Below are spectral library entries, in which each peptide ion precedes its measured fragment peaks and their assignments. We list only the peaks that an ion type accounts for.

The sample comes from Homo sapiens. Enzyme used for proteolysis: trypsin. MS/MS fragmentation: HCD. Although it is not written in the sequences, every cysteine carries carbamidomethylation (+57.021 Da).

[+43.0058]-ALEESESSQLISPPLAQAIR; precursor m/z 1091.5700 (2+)
175.119 31 y(1)
183.149 4 PL-CO internal
185.130 3 LA internal
201.123 5 IS internal
211.144 5 PL internal
215.138 5 LE-CO internal
217.082 4 ES internal
228.134 14 b(2)
243.134 15 LE internal
259.093 6 EE internal
288.204 6 y(2)
298.177 4 ISP internal
357.176 16 b(3)
359.242 4 y(3)
372.179 3 LEE internal
486.218 26 b(4)
555.242 7 b(5)-H2O
558.338 7 y(5)
684.283 21 b(6)-H2O
702.293 5 b(6)
789.321 7 b(7)
858.346 6 b(8)-H2O
865.525 100 y(8)
952.560 89 y(9)
1065.641 37 y(10)
1117.495 22 b(10)
1178.726 14 y(11)
1393.826 7 y(13)
Match probability: 0.99

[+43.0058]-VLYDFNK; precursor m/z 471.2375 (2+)
120.081 49 immonium F
129.102 70 y(1)-H2O
130.086 15 y(1)-NH3
136.076 41 immonium Y
143.081 100 b(1)
147.113 29 y(1)
228.171 5 a(2)
235.107 16 DF-CO internal
243.144 5 y(2)-H2O
244.129 19 y(2)-NH3
249.159 14 LY-CO internal
251.102 8 YD-CO internal
256.165 45 b(2)
261.155 45 y(2)
262.117 7 FN internal
263.102 12 DF internal
277.155 8 LY internal
279.097 22 YD internal
377.144 4 DFN internal
391.197 10 y(3)-NH3
392.180 24 LYD internal
408.223 52 y(3)
426.166 7 YDF internal
506.225 6 y(4)-NH3
523.247 45 y(4)
540.206 4 YDFN internal
669.289 7 y(5)-NH3
686.310 88 y(5)
799.394 56 y(6)
Match probability: 0.99